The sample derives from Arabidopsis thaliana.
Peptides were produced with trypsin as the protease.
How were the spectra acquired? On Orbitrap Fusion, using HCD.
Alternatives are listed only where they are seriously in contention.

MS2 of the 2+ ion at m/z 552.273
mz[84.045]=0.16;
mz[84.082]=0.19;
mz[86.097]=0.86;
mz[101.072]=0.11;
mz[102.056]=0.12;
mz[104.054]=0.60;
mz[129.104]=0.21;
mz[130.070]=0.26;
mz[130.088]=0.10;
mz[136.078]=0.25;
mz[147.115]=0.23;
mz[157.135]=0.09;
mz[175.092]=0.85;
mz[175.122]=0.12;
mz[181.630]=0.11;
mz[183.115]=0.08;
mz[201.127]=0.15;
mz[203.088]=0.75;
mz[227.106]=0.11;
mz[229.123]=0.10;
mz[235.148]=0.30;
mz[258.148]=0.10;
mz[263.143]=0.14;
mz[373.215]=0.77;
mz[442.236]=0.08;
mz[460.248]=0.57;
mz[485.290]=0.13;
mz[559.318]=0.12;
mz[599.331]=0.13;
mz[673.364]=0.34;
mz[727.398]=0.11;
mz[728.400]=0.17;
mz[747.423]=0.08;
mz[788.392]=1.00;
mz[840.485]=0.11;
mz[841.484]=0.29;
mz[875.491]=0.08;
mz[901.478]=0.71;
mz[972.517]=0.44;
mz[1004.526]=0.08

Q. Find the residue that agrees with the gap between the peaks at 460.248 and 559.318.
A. Observed 99.070, residue mass 99.068, matched to valine (V).

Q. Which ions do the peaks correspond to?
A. 147.115 (y1) | 373.215 (y3) | 460.248 (y4) | 559.318 (y5) | 673.364 (y6) | 788.392 (y7) | 901.478 (y8) | 972.517 (y9) | 203.088 (b2) | 129.104 (y1-H2O) | 130.088 (y1-NH3) | 258.148 (y2-H2O) | 442.236 (y4-H2O) | 175.092 (a2) | 201.127 (ID-CO internal) | 227.106 (PE internal) | 229.123 (ID internal) | 84.045 (immonium E-H2O) | 84.082 (immonium K-NH3) | 86.097 (immonium L/I) | 102.056 (immonium E) | 104.054 (immonium M)

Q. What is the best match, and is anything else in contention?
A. MAIDNVSPEK (confidence 99%)

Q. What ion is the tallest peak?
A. m/z 788.392 corresponds to y7, i.e. the last 7 residues (DNVSPEK), charge 1+.

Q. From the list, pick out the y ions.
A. y1, y3, y4, y5, y6, y7, y8 and y9.

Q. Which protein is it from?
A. Protein BLISTER (BLI, Q9LIQ9), residues 659 to 668; the same sequence is also encoded elsewhere (other genes: 2).